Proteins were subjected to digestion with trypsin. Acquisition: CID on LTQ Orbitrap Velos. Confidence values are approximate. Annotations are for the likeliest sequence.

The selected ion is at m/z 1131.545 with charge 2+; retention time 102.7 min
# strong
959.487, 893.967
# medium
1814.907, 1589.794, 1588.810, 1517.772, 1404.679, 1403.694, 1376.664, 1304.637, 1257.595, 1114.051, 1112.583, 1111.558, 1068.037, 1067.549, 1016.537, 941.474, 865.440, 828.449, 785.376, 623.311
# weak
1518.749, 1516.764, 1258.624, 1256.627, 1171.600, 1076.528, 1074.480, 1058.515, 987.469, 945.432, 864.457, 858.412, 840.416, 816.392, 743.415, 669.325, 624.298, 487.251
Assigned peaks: 624.30 [y6], 865.44 [y9 +GAI], 1257.60 [y12 +QYT], 1404.68 [y13 +F], 1517.77 [y14 +L], 1588.81 [y15 +A], 858.41 [b9], 1111.56 [y11-H2O], 840.42 [b9-H2O], 987.47 [b10-H2O]
Match: TDGDVSVALFQYTGAIAYAN[Deamidated]GK
How sure: 0.60
Runners-up: TDGDVSVALFQ[Deamidated]YTGAIAYANGK (confidence 0.10)
Localization is not certain.